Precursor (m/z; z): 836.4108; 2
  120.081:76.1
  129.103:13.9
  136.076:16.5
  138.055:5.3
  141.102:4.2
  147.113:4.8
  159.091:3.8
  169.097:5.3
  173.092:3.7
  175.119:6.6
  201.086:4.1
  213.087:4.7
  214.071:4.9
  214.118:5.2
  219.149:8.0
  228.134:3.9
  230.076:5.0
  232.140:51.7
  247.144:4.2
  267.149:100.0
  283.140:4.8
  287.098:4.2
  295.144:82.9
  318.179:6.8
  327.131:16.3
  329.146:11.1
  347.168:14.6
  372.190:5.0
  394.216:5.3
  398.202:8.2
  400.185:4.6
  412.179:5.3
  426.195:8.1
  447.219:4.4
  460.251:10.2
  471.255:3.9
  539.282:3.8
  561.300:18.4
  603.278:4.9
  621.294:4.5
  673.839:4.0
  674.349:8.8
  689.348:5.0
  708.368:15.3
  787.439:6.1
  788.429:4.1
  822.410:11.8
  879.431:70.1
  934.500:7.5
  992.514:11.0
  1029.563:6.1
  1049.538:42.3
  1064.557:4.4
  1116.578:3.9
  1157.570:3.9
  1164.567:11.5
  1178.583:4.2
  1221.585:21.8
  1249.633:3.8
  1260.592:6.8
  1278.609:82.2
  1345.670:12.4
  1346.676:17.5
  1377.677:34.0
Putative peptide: FFVGGDGLGNFTLDGR
Confidence: 99%
Modifications: none; Formula: C76H110N20O23; Calculated mass: 1670.8053 Da; Error: +1.1 ppm; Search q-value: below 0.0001; Protein: POTRA domain-containing protein (V1I91_01095, A0ABU7INV7); Measured neutral mass: 1670.807 Da; Residues whose order the peaks leave open: none
Assignments: imm(F) (120.081), y1 (175.119), internal VGG (214.118), internal FV-CO (219.149), internal GLG (228.134), internal GGD (230.076), y2 (232.140), internal FV (247.144), a2 (267.149), internal GGDG (287.098), b2 (295.144), internal VGGD (329.146), y3 (347.168), b3 (394.216), y4 (460.251), y5 (561.300), y14 2+ (689.348), y6 (708.368), y7 (822.410), y8 (879.431), y9 (992.514), y10 (1049.538), y11 (1164.567), y12 (1221.585), y13-H2O (1260.592), y13 (1278.609), y14 (1377.677)

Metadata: organism=Maribacter sp. MAR_2009_72. Recorded for this sample: strain: MAR_2009_72 (DSM 29384); material: cells; medium: HaHa_100V with 0.3 g/L casamino acids; treatment: galactose; dose: 2 g/L; time: harvest at OD600 0.25. Enzymatic digestion was performed using trypsin. Fragment spectra were generated by HCD and measured on Q Exactive HF.